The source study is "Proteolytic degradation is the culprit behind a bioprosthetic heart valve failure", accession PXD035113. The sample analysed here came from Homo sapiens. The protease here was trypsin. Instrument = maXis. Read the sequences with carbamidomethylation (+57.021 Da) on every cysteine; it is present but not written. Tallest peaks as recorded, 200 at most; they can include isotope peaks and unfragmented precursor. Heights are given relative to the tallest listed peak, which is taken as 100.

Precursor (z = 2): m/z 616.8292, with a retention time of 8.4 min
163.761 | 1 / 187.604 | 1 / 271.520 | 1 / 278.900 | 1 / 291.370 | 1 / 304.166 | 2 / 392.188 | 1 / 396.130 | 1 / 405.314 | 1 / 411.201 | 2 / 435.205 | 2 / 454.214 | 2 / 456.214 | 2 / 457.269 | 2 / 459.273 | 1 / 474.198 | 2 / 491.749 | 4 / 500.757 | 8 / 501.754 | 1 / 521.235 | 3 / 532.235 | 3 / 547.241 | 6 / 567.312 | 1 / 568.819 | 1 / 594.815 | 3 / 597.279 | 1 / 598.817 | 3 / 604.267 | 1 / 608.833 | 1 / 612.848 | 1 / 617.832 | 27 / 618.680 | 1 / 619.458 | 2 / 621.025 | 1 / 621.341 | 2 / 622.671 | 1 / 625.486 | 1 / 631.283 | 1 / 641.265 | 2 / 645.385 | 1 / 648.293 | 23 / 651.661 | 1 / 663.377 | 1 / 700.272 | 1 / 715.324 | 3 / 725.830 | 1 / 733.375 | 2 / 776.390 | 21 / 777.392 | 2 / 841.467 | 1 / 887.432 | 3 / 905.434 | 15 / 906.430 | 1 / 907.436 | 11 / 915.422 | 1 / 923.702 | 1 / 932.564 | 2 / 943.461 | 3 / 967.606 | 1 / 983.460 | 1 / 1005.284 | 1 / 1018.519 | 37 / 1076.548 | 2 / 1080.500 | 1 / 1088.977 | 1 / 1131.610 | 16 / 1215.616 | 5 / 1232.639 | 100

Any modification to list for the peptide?
No, nothing to report.

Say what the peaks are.
304.166 is y2; 547.241 is y4; 648.293 is y5; 776.390 is y6; 905.434 is y7; 1018.519 is y8; 1131.610 is y9; 457.269 is b4; 887.432 is y7-H2O; 500.757 is y8-H2O^2+; 777.392 is y6 iso1; 906.430 is y7 iso1

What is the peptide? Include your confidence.
TLIEKTNEER
Estimated probability: 99%
Could also be: n/a

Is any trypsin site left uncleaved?
1 in total, after K5.

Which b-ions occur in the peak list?
b4.

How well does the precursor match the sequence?
That is an error of +2.4 ppm, since the calculated m/z is 616.8277.

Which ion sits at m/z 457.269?
You are looking at b4 at m/z 457.269, which corresponds to the first 4 residues (TLIE), charge 1+.